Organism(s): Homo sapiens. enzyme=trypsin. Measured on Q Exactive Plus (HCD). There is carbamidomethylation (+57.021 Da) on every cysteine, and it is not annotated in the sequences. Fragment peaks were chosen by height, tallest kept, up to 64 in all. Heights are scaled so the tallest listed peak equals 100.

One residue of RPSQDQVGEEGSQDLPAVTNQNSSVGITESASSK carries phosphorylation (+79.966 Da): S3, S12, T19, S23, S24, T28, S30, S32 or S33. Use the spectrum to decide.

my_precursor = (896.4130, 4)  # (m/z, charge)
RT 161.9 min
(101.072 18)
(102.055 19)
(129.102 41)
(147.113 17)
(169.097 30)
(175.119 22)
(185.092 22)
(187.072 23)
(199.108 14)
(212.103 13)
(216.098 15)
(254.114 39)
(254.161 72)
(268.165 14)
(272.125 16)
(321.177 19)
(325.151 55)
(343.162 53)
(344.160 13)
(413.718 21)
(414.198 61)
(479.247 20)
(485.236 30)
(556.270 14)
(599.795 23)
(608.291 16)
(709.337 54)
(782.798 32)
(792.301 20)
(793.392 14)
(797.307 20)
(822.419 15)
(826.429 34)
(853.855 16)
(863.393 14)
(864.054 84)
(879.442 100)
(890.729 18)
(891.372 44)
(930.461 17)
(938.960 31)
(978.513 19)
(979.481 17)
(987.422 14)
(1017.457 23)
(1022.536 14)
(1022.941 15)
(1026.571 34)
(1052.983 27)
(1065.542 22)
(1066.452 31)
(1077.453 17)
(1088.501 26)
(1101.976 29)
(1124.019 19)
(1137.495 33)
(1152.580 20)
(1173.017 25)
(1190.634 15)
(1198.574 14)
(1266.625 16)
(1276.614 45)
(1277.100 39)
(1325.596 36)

Answer: S3 (RPS(+79.97)QDQVGEEGSQDLPAVTNQNSSVGITESASSK). b6 at 792.301 and b7 at 891.372 can be matched with the modification on S3, but not with it on S12. With the modification on S3 there is a fit to b6 at 792.301, b7 at 891.372 and y19++ at 938.960; with it on T19 there is not. Looking at b6 at 792.301, b7 at 891.372 and y19++ at 938.960, the match is with S3, not with S23.

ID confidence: 99%
Peak labels: 101.072 -> imm(Q) | 102.055 -> imm(E) | 129.102 -> y1-H2O | 147.113 -> y1 | 254.161 -> b2 | 268.165 -> int(PAV) | 321.177 -> y3 | 343.162 -> int(DQV) | 414.198 -> int(QVGE) | 479.247 -> y5 | 608.291 -> y6 | 709.337 -> y7 | 792.301 -> b6 | 793.392 -> b7-H3PO4 | 797.307 -> b14++ | 822.419 -> y8 | 853.855 -> b15++ | 879.442 -> y9 | 891.372 -> b7 | 930.461 -> y19-NH3++ | 938.960 -> y19++ | 978.513 -> y10 | 987.422 -> b18++ | 1065.542 -> y11 | 1152.580 -> y12 | 1266.625 -> y13